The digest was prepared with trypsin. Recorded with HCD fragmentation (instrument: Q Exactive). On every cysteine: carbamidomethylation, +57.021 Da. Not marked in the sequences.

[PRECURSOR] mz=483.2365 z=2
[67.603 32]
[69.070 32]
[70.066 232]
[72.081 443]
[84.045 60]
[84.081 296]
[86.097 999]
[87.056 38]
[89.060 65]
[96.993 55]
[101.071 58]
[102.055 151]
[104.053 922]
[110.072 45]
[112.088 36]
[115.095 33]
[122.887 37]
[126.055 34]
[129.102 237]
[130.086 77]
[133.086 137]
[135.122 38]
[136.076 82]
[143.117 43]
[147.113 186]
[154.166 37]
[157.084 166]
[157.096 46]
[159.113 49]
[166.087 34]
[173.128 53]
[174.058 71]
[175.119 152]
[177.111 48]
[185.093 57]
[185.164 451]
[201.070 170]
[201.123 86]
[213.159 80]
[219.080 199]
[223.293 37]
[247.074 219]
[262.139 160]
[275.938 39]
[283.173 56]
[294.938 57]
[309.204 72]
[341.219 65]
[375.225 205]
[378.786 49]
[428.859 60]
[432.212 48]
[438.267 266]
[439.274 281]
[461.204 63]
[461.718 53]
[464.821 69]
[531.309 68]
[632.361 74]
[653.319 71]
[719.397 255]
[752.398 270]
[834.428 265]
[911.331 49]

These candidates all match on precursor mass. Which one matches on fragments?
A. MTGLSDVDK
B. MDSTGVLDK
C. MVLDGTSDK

B, peptide MDSTGVLDK. Ion matches (b and y): 3 for A, 8 for B and 3 for C.

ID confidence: confident, 99%
Fragment assignments:
- y(1), 147.113
- y(2), 262.139
- y(3), 375.225
- y(5), 531.309
- y(6), 632.361
- y(7), 719.397
- y(8), 834.428
- b(2), 247.074
- y(1)-H2O, 129.102
- y(1)-NH3, 130.086
- a(2), 219.080
- int GV, 157.096
- int VL-CO, 185.164
- int VL, 213.159
- V immonium, 72.081
- K-NH3 immonium, 84.081
- L/I immonium, 86.097
- M immonium, 104.053